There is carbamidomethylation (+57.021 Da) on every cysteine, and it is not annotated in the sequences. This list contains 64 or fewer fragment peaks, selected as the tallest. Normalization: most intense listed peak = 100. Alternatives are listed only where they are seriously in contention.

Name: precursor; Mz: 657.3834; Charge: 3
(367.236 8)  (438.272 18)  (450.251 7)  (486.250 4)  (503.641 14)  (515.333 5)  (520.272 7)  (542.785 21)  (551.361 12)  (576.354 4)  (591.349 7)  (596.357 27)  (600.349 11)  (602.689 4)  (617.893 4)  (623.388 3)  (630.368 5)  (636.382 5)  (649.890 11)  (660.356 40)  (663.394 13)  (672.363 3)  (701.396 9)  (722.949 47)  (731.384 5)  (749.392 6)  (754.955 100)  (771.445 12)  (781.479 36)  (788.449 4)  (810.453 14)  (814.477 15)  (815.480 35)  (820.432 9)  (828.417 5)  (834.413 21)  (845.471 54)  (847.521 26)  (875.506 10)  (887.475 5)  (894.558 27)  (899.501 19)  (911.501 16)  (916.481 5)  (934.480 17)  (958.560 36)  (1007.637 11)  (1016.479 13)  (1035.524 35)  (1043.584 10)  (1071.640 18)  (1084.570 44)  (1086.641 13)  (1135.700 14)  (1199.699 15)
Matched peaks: 660.356 = y5, 788.449 = y6, 845.471 = y7, 958.560 = y8, 1071.640 = y9, 1199.699 = y10, 600.349 = y10^2, 649.890 = y11^2, 754.955 = y13^2, 847.521 = y15^2, 672.363 = b6, 771.445 = b7, 899.501 = b8, 450.251 = b8^2, 596.357 = y5-CH4SO, 894.558 = y8-CH4SO, 1007.637 = y9-CH4SO, 1135.700 = y10-CH4SO, 438.272 = internal PLVQ, 551.361 = internal PLVQI
Call: FEGKPLVQILGKPM[Oxidation]IQR, firm, 99%
Mods: oxidation on M14; Theoretical neutral mass: 1969.1183 Da; Cleavages seen: 9 of 16; Neutral mass: 1969.128 Da

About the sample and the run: Source species: Arabidopsis thaliana. Recorded for this sample: strain: Col-0; time: 2.5 weeks growth; medium: soil, 16 hour photoperiod. Peptides were generated by digestion with trypsin. Data acquired on Q Exactive.